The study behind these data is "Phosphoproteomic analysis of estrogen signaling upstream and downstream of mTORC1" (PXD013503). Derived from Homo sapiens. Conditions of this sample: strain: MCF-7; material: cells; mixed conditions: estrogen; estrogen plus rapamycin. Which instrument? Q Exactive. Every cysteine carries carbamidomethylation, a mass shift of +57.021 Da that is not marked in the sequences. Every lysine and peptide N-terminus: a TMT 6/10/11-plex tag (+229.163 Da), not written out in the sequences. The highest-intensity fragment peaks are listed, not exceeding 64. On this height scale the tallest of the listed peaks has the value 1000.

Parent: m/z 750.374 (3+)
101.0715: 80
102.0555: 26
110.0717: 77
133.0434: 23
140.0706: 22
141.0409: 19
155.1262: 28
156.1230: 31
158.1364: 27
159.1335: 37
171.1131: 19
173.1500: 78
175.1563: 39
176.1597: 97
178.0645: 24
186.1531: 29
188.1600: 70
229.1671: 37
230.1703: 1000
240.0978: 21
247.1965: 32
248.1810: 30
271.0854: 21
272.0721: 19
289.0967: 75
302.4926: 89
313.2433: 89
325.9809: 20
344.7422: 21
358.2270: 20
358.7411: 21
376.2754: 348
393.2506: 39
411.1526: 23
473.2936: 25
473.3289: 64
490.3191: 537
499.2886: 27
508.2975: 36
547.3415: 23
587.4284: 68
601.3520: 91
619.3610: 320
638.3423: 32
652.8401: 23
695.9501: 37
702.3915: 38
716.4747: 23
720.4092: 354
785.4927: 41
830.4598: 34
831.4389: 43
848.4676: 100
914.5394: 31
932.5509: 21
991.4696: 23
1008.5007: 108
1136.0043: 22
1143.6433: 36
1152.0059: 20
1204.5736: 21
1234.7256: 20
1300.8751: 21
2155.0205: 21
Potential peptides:
#1 KES(+79.97)ETQCQTENK - 0.85
#2 KESET(+79.97)QCQTENK - 0.15
Calculated mass: 2248.1015 Da | Matched intensity: 72% | Backbone bonds with an ion: 8 of 11 | From protein: Eukaryotic translation initiation factor 2-alpha kinase 3 (EIF2AK3, Q9NZJ5) | Location: 553-564 | Organism: Homo sapiens | Neutral mass: 2248.100 Da | Residues whose order the peaks leave open: S3-Q6
Interpreted peaks, taking the likeliest candidate:
376.28 → y1 +K
490.32 → y2 +N
619.36 → y3 +E
720.41 → y4 +T
848.47 → y5 +Q
1008.50 → y6 +C
587.43 → b1 +K
716.47 → b2 +E
358.74 → b2^2
473.29 → y2-NH3
601.35 → y3-H2O
702.39 → y4-H2O
830.46 → y5-H2O
831.44 → y5-NH3
991.47 → y6-NH3
785.49 → b3-H3PO4
393.25 → b3-H3PO4^2
914.54 → b4-H3PO4
508.30 → b5-H3PO4^2
1143.64 → b6-H3PO4
289.10 → internal QC
101.07 → imm(Q)
102.06 → imm(E)
133.04 → imm(C(cam))
230.17 → whole tag